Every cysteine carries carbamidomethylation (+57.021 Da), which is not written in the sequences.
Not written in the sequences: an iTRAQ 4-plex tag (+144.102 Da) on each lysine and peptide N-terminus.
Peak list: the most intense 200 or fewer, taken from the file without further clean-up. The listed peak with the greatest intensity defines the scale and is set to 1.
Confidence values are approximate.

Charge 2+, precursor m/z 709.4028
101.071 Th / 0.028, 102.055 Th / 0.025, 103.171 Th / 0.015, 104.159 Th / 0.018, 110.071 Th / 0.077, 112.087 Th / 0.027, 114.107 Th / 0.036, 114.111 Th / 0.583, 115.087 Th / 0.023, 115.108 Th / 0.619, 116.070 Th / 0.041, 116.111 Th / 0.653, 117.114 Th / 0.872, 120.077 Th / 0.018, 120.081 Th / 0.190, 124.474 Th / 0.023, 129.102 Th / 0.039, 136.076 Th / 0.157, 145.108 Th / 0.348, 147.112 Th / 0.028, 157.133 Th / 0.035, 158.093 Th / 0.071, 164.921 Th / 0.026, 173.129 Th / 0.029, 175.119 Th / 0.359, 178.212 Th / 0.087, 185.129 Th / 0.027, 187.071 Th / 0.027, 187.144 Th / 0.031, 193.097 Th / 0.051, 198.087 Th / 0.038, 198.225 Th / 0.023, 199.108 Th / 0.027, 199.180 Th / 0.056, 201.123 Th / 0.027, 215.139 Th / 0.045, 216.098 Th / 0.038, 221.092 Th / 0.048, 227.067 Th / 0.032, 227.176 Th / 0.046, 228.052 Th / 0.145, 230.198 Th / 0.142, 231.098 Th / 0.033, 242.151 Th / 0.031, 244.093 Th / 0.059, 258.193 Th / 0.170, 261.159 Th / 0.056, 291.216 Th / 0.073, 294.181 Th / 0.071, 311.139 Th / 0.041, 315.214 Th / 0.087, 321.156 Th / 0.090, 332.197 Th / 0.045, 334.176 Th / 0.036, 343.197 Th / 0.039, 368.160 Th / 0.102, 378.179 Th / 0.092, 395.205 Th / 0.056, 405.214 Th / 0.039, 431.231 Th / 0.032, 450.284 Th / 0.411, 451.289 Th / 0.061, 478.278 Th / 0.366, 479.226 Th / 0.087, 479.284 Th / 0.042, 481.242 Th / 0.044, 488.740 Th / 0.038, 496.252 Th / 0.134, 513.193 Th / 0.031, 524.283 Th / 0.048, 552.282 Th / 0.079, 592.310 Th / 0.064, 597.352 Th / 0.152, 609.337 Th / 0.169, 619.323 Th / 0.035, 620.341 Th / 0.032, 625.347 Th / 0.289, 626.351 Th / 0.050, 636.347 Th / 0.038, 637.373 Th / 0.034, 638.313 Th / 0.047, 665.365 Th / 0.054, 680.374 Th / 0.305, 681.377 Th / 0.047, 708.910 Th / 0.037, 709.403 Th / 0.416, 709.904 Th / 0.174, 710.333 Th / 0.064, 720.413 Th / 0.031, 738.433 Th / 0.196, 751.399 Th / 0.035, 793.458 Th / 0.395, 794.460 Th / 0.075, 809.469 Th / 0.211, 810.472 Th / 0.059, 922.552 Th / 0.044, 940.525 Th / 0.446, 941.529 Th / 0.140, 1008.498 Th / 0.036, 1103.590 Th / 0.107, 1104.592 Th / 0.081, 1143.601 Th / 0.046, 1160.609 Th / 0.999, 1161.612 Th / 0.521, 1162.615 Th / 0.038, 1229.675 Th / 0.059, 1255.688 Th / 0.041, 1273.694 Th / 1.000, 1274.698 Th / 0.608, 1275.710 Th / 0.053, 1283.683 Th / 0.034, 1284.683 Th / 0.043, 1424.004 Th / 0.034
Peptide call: LGYFLALTGYR
Certainty: 0.99
Modifications: only the fixed ones | Chemical formula: C66[13C]3H104N15[15N]O16 | Intensity explained: 74% | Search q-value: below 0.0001 | From protein: 3-hydroxyisobutyryl-CoA hydrolase, mitochondrial (Hibch, Q8QZS1)
Marked peaks: 175.119 = y1, 395.205 = y3, 496.252 = y4, 609.337 = y5, 680.374 = y6, 793.458 = y7, 940.525 = y8, 1103.590 = y9, 1160.609 = y10, 258.193 = b1, 315.214 = b2, 478.278 = b3, 625.347 = b4, 738.433 = b5, 809.469 = b6, 922.552 = b7, 158.093 = y1-NH3, 321.156 = y2-NH3, 378.179 = y3-NH3, 479.226 = y4-NH3, 592.310 = y5-NH3, 230.198 = a1, 450.284 = a3, 597.352 = a4, 709.403 = p++, 157.133 = internal LA-CO, 185.129 = internal LA, 187.144 = internal LT-CO, 193.097 = internal GY-CO, 215.139 = internal LT, 221.092 = internal GY, 261.159 = internal FL, 311.139 = internal YF, 332.197 = internal FLA, 343.197 = internal ALTG, 368.160 = internal GYF, 481.242 = internal GYFL, 112.087 = Imm-R-NH3, 120.081 = Imm-F, 136.076 = Imm-Y, 145.108 = whole tag, 114.107 = tag reporter, 114.111 = tag reporter, 115.108 = tag reporter, 116.111 = tag reporter, 117.114 = tag reporter, 451.289 = a3 13C, 479.284 = b3 13C, 626.351 = b4 13C, 681.377 = y6 13C, 709.904 = p++ 13C, 794.460 = y7 13C, 810.472 = b6 13C, 941.529 = y8 13C, 1104.592 = y9 13C, 1161.612 = y10 13C, 1162.615 = y10 13C2

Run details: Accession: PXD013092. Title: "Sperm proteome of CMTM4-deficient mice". The sample was prepared from Mus musculus. Sample conditions: material: sperm; itraq mix: Cmtm4 knockout and wild type. Digest: trypsin. Instrument | Q Exactive.